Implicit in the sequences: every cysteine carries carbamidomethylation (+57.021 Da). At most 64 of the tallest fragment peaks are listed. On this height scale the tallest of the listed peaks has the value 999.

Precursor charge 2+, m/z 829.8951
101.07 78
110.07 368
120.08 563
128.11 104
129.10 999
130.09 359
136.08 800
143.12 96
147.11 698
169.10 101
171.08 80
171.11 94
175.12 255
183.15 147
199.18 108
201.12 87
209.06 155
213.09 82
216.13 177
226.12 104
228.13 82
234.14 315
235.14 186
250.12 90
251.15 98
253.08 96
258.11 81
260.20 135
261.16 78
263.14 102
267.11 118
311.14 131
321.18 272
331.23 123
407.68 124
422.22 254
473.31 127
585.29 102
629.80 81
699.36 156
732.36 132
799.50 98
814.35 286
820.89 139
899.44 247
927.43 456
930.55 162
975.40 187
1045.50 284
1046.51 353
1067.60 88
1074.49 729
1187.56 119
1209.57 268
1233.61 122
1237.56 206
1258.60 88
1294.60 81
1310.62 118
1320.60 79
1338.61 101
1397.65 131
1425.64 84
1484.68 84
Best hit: ETNRYQIFYTSSK, carrying a sodium ion in place of a proton (+21.982 Da) at an undetermined site
Certainty: good, 90%
Annotated peaks:
| m/z | ion |
|---|---|
| 129.10 | y_1-H2O |
| 136.08 | immonium Y |
| 1074.49 | b_8 |
| 147.11 | y_1 |
| 120.08 | immonium F |
| 927.43 | b_7 |
| 130.09 | y_1-NH3 |
| 1046.51 | a_8 |
| 234.14 | y_2 |
| 814.35 | b_6 |
| 321.18 | y_3 |
| 1209.57 | a_9 |
| 422.22 | y_4 |
| 899.44 | a_7 |
| 1237.56 | b_9 |
| 216.13 | y_2-H2O |
| 820.89 | prec-H2O²⁺ |
| 732.36 | y_6 |
| 311.14 | int(FY) |
| 1397.65 | a_11 |
| 407.68 | b_6²⁺ |
| 1310.62 | a_10 |
| 585.29 | y_5 |
| 1338.61 | b_10 |
| 253.08 | b_2 |
| 1425.64 | b_11 |
| 1320.60 | b_10-H2O |
| 101.07 | immonium Q |

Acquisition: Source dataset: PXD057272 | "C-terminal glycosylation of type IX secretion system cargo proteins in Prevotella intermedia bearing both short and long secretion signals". The sample was sourced from Prevotella intermedia ATCC 25611 = DSM 20706. Sample details: strain: ATCC 25611; medium: brain-heart infusion and tryptic soy broth with hemin, vitamin K and cysteine; time: 24 h growth. Protein digestion was performed with trypsin. Data acquired on Orbitrap Fusion Lumos.